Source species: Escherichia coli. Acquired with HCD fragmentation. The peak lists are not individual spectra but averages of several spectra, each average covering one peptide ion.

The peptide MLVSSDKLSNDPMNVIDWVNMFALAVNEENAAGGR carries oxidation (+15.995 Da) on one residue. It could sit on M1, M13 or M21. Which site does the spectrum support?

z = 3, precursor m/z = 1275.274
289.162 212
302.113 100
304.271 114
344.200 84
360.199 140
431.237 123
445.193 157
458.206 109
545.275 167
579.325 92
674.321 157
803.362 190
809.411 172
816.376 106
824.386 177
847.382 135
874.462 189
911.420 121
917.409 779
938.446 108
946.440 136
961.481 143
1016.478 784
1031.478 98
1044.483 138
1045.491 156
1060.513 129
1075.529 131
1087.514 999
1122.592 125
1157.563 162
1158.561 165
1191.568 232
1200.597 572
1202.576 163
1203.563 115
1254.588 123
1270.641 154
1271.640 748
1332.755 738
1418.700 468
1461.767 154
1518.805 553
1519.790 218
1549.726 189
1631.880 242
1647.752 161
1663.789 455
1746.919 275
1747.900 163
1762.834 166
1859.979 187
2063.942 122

M13, not M21, is consistent with b15^2 at 824.386, y15 at 1549.726 and y16 at 1663.789. ion(s): b8 at 874.462, b9 at 961.481 and b10 at 1075.529 | fits: M13 | does not fit: M1. The modification is on M13: MLVSSDKLSNDPM[+15.9949]NVIDWVNMFALAVNEENAAGGR.

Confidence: almost certain, 99%
Peaks accounted for:
- y11, 1087.514
- y10, 1016.478
- y9, 917.409
- y13, 1271.640
- y12, 1200.597
- y14, 1418.700
- y16, 1663.789
- y3, 289.162
- y8, 803.362
- y15, 1549.726
- b8, 874.462
- b15^2, 824.386
- y6, 545.275
- y17, 1762.834
- b15, 1647.752
- y7, 674.321
- b9, 961.481
- y4, 360.199
- b10, 1075.529
- y13-17, 1254.588
- b4, 431.237
- y19, 2063.942
- b21^2, 1203.563
- internal PM[+15.9949]NV, 458.206
- b17^2, 938.446
- internal DW, 302.113
- b18^2, 1031.478
- b3, 344.200